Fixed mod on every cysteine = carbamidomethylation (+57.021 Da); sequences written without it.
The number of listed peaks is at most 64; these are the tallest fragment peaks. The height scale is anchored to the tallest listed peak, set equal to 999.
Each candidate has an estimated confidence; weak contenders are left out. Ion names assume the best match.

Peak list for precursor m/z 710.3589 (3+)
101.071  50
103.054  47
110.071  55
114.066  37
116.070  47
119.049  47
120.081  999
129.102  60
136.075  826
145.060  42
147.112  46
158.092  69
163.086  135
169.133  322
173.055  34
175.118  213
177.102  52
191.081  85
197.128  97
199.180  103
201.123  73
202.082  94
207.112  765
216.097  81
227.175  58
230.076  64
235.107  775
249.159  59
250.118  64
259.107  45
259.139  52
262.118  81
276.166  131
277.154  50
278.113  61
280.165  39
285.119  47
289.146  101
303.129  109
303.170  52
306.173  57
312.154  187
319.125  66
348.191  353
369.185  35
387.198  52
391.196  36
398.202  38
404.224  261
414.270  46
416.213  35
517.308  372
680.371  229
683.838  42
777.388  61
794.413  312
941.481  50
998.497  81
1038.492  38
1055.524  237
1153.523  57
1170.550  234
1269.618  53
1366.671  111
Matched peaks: 101.071 Q immonium, 120.081 F immonium, 136.075 Y immonium, 145.060 int(DG-CO), 158.092 y1-NH3, 169.133 int(PV-CO), 173.055 int(DG), 175.118 y1, 197.128 int(PV), 199.180 int(LI-CO), 201.123 int(IS), 202.082 int(SN), 207.112 a2, 216.097 int(NT), 227.175 int(LI), 230.076 int(DGG), 235.107 b2, 249.159 int(YL-CO), 250.118 int(NY-CO), 259.139 y2-NH3, 262.118 int(FN), 276.166 y2, 277.154 int(YL), 278.113 int(NY), 285.119 int(SNT-H2O), 303.129 int(SNT), 312.154 int(PVD), 348.191 b3, 387.198 y3-NH3, 391.196 int(NYI), 404.224 y3, 416.213 int(ISNT), 517.308 y4, 680.371 y5, 683.838 y12++, 777.388 y6-NH3, 794.413 y6, 941.481 y7, 998.497 y8, 1038.492 y9-NH3, 1055.524 y9, 1153.523 y10-NH3, 1170.550 y10, 1269.618 y11, 1366.671 y12
Assignment: AYLISNTPVDGGFNYIQTR
Confidence: firm, 99%
Formula: C96H145N25O30 | Precursor mass error: -1.9 ppm | Bond coverage: 14 of 18 | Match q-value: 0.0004 | Stretches of unproven order: A1-Y2, I4-T7

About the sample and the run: Sample organism: Rattus norvegicus. Sample conditions: method: nanoLC-MS/MS, data-dependent acquisition, label-free. Enzyme: trypsin.